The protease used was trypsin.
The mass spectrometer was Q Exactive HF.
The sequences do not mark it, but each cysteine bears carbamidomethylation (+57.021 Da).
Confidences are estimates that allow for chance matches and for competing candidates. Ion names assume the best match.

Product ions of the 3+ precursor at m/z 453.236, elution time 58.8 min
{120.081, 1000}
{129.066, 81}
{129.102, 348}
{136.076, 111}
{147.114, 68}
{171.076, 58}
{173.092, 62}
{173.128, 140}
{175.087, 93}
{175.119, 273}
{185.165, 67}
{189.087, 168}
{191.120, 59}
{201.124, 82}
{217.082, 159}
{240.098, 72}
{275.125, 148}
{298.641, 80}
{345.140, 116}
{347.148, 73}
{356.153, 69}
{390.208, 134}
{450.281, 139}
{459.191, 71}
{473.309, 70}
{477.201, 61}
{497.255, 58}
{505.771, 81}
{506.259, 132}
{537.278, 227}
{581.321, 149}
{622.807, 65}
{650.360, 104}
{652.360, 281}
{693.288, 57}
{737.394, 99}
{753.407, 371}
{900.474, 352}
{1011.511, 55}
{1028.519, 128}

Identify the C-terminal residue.
Arginine (R).

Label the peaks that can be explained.
120.081 [immonium F]; 173.092 [int TA]; 173.128 [a2]; 175.119 [y1]; 189.087 [int SE-CO]; 201.124 [b2]; 217.082 [int SE]; 345.140 [int SEQ]; 450.281 [y3]; 505.771 [y8-H2O 2+]; 506.259 [y8-NH3 2+]; 581.321 [y4]; 622.807 [y10 2+]; 652.360 [y5]; 753.407 [y6]; 900.474 [y7]; 1011.511 [y8-NH3]

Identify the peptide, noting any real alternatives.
{"ISEQFTAMFKR": 0.99}

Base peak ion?
The peak at m/z 120.081 is the ion immonium F, which here means the immonium ion of phenylalanine.

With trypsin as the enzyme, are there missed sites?
Cleavage was missed after K10, for a total of 1.